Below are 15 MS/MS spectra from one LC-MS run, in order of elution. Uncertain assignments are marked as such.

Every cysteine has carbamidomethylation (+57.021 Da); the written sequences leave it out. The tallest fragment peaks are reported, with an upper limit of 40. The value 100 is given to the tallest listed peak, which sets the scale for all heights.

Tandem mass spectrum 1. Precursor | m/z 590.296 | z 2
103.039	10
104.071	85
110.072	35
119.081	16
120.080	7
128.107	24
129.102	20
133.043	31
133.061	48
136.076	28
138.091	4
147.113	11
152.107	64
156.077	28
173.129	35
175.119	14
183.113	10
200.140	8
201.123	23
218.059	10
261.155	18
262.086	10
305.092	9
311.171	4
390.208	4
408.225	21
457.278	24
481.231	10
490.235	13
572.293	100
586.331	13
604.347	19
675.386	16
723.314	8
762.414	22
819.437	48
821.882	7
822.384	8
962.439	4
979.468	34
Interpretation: VTCGSAFK[Crotonyl]NK (90%)
Peak labels: 120.080 is immonium F, 129.102 is y1-H2O, 133.043 is immonium C(cam), 147.113 is y1, 173.129 is a2, 183.113 is b2-H2O, 201.123 is b2, 261.155 is y2, 305.092 is internal CGS, 457.278 is y3, 481.231 is y8-H2O++, 490.235 is y8++, 586.331 is y4-H2O, 604.347 is y4, 675.386 is y5, 723.314 is b7, 762.414 is y6, 819.437 is y7, 962.439 is y8-NH3, 979.468 is y8

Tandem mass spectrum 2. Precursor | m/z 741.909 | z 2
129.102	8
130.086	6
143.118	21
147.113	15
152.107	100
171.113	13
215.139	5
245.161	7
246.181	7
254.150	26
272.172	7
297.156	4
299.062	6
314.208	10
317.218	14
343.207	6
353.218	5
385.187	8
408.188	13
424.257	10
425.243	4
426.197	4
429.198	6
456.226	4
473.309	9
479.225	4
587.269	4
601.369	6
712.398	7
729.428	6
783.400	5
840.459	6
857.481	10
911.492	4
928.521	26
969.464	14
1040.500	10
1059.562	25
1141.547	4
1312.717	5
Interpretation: AVGK[Crotonyl]MAQQQGVAVK (90%)
Peak labels: 129.102 is y1-H2O, 130.086 is y1-NH3, 143.118 is a2, 147.113 is y1, 171.113 is b2, 246.181 is y2, 254.150 is internal GK[Crotonyl], 317.218 is y3, 353.218 is internal VGK[Crotonyl], 424.257 is b4, 456.226 is internal GK[Crotonyl]MA, 473.309 is y5, 601.369 is y6, 712.398 is y7-NH3, 729.428 is y7, 840.459 is y8-NH3, 857.481 is y8, 911.492 is y9-NH3, 928.521 is y9, 1059.562 is y10, 1312.717 is y12

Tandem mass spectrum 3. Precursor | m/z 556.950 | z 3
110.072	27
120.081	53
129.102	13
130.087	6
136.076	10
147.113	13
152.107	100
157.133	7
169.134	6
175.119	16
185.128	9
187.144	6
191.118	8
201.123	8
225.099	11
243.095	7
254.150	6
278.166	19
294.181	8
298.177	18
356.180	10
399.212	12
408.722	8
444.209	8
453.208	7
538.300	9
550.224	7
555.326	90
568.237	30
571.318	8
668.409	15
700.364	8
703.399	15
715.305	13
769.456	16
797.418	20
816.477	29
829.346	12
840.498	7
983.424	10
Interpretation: HSVEDFNATLPK[Crotonyl]SR (90%)
Peak labels: 110.072 is immonium H, 120.081 is immonium F, 175.119 is y1, 225.099 is b2, 278.166 is y4++, 294.181 is internal PK[Crotonyl], 453.208 is b4, 538.300 is y4-NH3, 550.224 is b5-H2O, 555.326 is y4, 568.237 is b5, 668.409 is y5, 715.305 is b6, 769.456 is y6, 829.346 is b7, 840.498 is y7, 983.424 is b9-H2O

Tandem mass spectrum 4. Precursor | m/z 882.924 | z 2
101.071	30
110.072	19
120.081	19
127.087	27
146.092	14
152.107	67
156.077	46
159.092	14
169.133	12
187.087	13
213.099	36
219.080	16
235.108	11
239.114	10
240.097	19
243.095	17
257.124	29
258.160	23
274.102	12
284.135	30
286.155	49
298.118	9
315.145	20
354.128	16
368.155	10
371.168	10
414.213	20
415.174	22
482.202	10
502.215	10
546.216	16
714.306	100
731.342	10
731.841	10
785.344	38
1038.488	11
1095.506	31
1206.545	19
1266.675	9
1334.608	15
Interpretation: VWQQQGGK[Crotonyl]APAMMAGH (90%)
Peak labels: 101.071 is immonium Q, 110.072 is immonium H, 156.077 is y1, 159.092 is immonium W, 213.099 is y2, 257.124 is internal QQ, 258.160 is a2, 284.135 is y3, 286.155 is b2, 315.145 is internal WQ, 371.168 is internal QQGG, 414.213 is b3, 415.174 is y4, 502.215 is internal PAMMA, 546.216 is y5, 714.306 is y7, 785.344 is y8, 1038.488 is y10, 1095.506 is y11, 1206.545 is y12-NH3, 1334.608 is y13-NH3

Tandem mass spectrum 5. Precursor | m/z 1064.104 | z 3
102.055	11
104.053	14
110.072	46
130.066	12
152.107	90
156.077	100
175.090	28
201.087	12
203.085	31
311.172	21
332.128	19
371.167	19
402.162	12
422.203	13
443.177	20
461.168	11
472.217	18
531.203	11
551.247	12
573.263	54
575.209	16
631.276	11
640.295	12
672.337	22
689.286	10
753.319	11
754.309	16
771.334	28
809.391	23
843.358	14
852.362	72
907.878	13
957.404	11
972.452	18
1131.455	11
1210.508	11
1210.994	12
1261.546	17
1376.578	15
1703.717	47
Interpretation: MAEENK[Crotonyl]WTDNAEPTEDSSDYHVTTSQH (90%)
Peak labels: 102.055 is immonium E, 104.053 is immonium M, 110.072 is immonium H, 156.077 is y1, 175.090 is a2, 201.087 is internal AE, 203.085 is b2, 311.172 is internal NK[Crotonyl], 332.128 is b3, 371.167 is y3, 402.162 is internal TDNA, 443.177 is internal PTED, 461.168 is b4, 472.217 is y4, 573.263 is y5, 575.209 is b5, 631.276 is y11++, 672.337 is y6, 753.319 is y13++, 754.309 is b6-NH3, 771.334 is b6, 809.391 is y7, 843.358 is b14++, 852.362 is y15++, 907.878 is b15++, 957.404 is b7, 972.452 is y8, 1210.508 is y21++, 1261.546 is y11, 1376.578 is y12, 1703.717 is y15

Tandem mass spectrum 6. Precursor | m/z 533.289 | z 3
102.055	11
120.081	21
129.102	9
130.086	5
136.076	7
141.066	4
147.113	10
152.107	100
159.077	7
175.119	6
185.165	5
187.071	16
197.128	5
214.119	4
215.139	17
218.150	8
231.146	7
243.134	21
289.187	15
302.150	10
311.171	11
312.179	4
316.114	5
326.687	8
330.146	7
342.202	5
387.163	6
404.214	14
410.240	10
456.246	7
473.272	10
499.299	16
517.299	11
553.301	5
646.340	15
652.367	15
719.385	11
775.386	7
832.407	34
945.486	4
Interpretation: LEVNK[Crotonyl]LGEELDAAK with an M+1 precursor (90%)
Peak labels: 102.055 is immonium E, 129.102 is y1-H2O, 130.086 is y1-NH3, 147.113 is y1, 215.139 is a2, 218.150 is y2, 243.134 is b2, 289.187 is y3, 316.114 is internal GEE, 326.687 is b5++, 342.202 is b3, 404.214 is y4, 410.240 is internal VNK[Crotonyl], 456.246 is b4, 517.299 is y5, 646.340 is y6, 652.367 is b5, 775.386 is y7, 832.407 is y8, 945.486 is y9

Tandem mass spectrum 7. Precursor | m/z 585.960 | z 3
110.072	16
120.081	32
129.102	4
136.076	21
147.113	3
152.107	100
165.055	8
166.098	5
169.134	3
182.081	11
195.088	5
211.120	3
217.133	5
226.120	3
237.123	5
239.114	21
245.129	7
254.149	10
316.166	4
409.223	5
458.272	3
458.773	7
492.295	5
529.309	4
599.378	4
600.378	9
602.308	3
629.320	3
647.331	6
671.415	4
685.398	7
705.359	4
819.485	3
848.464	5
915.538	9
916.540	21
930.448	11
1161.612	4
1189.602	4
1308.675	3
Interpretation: HTPFFK[Crotonyl]GYRPQFY (40%)
Peak labels: 110.072 is immonium H, 120.081 is immonium F, 136.076 is immonium Y, 182.081 is y1, 211.120 is a2, 239.114 is b2, 705.359 is b11-H2O++, 930.448 is y7

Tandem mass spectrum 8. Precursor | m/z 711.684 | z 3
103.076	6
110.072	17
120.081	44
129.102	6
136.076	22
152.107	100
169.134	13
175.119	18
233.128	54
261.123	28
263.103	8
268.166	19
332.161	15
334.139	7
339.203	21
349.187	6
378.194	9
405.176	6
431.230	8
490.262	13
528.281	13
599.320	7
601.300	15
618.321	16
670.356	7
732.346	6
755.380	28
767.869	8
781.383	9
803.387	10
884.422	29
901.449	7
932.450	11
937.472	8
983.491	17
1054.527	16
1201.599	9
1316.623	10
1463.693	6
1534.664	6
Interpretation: PYAK[Crotonyl]AAFDFAVEHQSVER (90%)
Peak labels: 110.072 is immonium H, 120.081 is immonium F, 136.076 is immonium Y, 175.119 is y1, 233.128 is a2, 261.123 is b2, 263.103 is internal FD, 268.166 is internal AK[Crotonyl], 332.161 is b3, 334.139 is internal AFD, 339.203 is internal AK[Crotonyl]A, 378.194 is y6++, 405.176 is internal AAFD, 431.230 is internal YAK[Crotonyl], 490.262 is y4, 528.281 is b4, 599.320 is b5, 601.300 is y10++, 618.321 is y5, 670.356 is b6, 732.346 is y12++, 755.380 is y6, 767.869 is y13++, 803.387 is y14++, 884.422 is y7, 901.449 is y15++, 932.450 is b8, 983.491 is y8, 1054.527 is y9, 1201.599 is y10, 1316.623 is y11, 1463.693 is y12

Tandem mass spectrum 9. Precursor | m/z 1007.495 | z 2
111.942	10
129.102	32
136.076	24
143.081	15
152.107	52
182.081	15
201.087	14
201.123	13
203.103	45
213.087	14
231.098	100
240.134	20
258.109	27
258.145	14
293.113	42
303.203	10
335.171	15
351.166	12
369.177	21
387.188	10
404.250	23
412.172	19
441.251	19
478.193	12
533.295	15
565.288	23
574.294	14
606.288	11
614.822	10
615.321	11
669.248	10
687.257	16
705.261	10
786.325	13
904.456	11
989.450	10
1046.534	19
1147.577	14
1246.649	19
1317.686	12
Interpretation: AAGYDKPFK[Crotonyl]TVAEGVTEY (90%)
Peak labels: 136.076 is immonium Y, 143.081 is b2, 182.081 is y1, 240.134 is internal GVT-H2O, 258.109 is internal AEG, 258.145 is internal GVT, 293.113 is y2-H2O, 387.188 is internal EGVT, 412.172 is y3, 441.251 is internal PFK[Crotonyl], 478.193 is b5, 565.288 is b10-H2O++, 574.294 is b10++, 606.288 is b6, 614.822 is b11-H2O++, 615.321 is b11-H2O++ isotope, 1046.534 is b9, 1147.577 is b10, 1246.649 is b11, 1317.686 is b12

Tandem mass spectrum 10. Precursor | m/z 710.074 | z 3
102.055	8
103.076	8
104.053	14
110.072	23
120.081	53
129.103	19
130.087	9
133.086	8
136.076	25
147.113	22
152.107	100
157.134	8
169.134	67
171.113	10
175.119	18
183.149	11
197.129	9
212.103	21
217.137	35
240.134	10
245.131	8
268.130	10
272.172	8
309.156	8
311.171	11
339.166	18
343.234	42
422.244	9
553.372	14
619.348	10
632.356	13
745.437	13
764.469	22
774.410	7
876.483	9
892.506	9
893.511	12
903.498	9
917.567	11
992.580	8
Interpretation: LMPLHNK[Acetyl]LFVEPNPIPVK (35%)
Peak labels: 102.055 is immonium E, 104.053 is immonium M, 110.072 is immonium H, 120.081 is immonium F, 129.103 is y1-H2O, 130.087 is y1-NH3, 147.113 is y1, 217.137 is a2, 245.131 is b2, 309.156 is internal PNP, 343.234 is y3, 422.244 is internal PNPI, 553.372 is y5, 632.356 is internal PLHNK[Acetyl], 745.437 is internal PLHNK[Acetyl]L, 764.469 is y7, 876.483 is b7, 893.511 is y8, 992.580 is y9

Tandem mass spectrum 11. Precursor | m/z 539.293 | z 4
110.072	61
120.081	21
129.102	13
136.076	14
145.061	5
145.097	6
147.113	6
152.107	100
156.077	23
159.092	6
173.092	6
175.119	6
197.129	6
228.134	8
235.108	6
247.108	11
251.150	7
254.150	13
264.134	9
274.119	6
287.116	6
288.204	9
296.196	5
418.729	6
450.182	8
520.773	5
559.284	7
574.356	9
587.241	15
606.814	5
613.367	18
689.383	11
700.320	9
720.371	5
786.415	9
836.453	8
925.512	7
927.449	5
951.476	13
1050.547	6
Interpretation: N[Deamidated]GIIHTTIGK[Crotonyl]VDFDADKLK (40%)
Peak labels: 110.072 is immonium H, 120.081 is immonium F, 129.102 is y1-H2O, 145.061 is a2, 147.113 is y1, 418.729 is y7++, 574.356 is y5, 689.383 is y6, 720.371 is b7-H2O, 836.453 is y7, 951.476 is y8, 1050.547 is y9

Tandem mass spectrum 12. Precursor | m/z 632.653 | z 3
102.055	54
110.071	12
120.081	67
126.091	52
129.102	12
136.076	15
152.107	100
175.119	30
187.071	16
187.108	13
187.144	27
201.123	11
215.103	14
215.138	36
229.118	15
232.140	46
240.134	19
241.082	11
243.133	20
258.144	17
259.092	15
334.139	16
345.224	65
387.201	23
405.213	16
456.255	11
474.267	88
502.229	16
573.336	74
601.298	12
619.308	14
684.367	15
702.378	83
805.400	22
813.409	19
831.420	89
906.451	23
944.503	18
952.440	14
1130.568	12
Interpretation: VDFSK[Acetyl]FGEIEEVELGR (90%)
Peak labels: 102.055 is immonium E, 120.081 is immonium F, 126.091 is immonium K(ac)-NH3, 175.119 is y1, 187.071 is internal GE, 187.108 is a2, 201.123 is internal EV-CO, 215.103 is b2, 215.138 is internal EI-CO, 229.118 is internal EV, 232.140 is y2, 240.134 is internal SK[Acetyl]-H2O, 241.082 is internal EE-H2O, 243.133 is internal EI, 258.144 is internal SK[Acetyl], 259.092 is internal EE, 334.139 is internal FGE, 345.224 is y3, 387.201 is internal FSK[Acetyl]-H2O, 405.213 is internal FSK[Acetyl], 456.255 is y4-H2O, 474.267 is y4, 573.336 is y5, 601.298 is b5-H2O, 619.308 is b5, 684.367 is y6-H2O, 702.378 is y6, 813.409 is y7-H2O, 831.420 is y7, 944.503 is y8, 952.440 is b8, 1130.568 is y10

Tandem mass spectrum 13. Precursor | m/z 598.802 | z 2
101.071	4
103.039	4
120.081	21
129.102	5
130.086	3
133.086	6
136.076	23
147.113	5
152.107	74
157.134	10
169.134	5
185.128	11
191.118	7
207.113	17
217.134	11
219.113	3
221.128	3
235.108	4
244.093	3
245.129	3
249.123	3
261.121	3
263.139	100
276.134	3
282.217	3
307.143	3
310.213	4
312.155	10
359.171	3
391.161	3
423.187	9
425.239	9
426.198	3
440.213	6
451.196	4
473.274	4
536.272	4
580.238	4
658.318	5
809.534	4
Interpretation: AFQDK[Crotonyl]LYPF (90%)
Peak labels: 101.071 is immonium Q, 120.081 is immonium F, 136.076 is immonium Y, 191.118 is a2, 219.113 is b2, 245.129 is y2-H2O, 263.139 is y2, 391.161 is internal FQD, 425.239 is internal DK[Crotonyl]L, 426.198 is y3, 440.213 is internal QDK[Crotonyl], 473.274 is internal K[Crotonyl]LY, 658.318 is b5

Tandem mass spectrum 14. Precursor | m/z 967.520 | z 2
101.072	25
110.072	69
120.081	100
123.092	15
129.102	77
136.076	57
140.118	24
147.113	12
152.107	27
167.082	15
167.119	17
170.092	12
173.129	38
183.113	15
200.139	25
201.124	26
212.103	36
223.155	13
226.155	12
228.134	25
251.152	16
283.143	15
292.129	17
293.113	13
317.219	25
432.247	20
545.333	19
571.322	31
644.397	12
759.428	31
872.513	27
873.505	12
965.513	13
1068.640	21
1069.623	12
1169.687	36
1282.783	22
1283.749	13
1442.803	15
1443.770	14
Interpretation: SLSGFCLTK[Crotonyl]LDVLDGLK (90%)
Peak labels: 120.081 is immonium F, 129.102 is y1-H2O, 147.113 is y1, 173.129 is a2, 183.113 is b2-H2O, 201.124 is b2, 292.129 is internal SGF, 317.219 is y3, 432.247 is y4, 545.333 is y5, 644.397 is y6, 759.428 is y7, 872.513 is y8, 1068.640 is y9, 1169.687 is y10, 1282.783 is y11, 1442.803 is y12

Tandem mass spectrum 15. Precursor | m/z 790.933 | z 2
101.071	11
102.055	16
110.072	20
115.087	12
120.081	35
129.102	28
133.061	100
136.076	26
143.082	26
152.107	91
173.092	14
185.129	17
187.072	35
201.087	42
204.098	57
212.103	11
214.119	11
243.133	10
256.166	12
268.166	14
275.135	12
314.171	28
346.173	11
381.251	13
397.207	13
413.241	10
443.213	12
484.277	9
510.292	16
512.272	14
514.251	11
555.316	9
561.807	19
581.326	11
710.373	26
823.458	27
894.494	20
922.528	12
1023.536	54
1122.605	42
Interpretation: AELEAK[Crotonyl]LAEVLAAAN (90%)
Peak labels: 102.055 is immonium E, 115.087 is internal AA-CO, 133.061 is y1, 143.082 is internal AA, 173.092 is a2, 185.129 is internal LA, 187.072 is y2-NH3, 201.087 is b2, 204.098 is y2, 214.119 is internal AAA, 243.133 is internal EL, 256.166 is internal LAA, 268.166 is internal AK[Crotonyl], 275.135 is y3, 314.171 is b3, 346.173 is y4, 381.251 is internal AK[Crotonyl]L, 397.207 is internal EAK[Crotonyl], 413.241 is internal LAEV, 443.213 is b4, 510.292 is internal LEAK[Crotonyl], 512.272 is b9++, 514.251 is b5, 561.807 is b10++, 710.373 is b6, 823.458 is b7, 894.494 is b8, 1023.536 is b9, 1122.605 is b10

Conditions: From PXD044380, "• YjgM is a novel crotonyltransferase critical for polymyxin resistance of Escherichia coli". Sample source (organism): Escherichia coli. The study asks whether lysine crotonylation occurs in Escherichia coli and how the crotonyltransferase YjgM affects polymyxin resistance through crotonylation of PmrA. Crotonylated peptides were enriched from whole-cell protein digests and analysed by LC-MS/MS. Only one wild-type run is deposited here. Whole-cell protein digested with trypsin; crotonyl-lysine peptides enriched with anti-crotonyl resin; nanoLC on a 15 cm C18 column with a 40 min gradient; NSI Q Exactive Plus MS/MS. Conditions of this sample: material: whole-cell protein; genotype: wild type; extract: crotonyl-lysine peptide enrichment. Proteins were cut into peptides with trypsin. MS2 fragmentation method: HCD.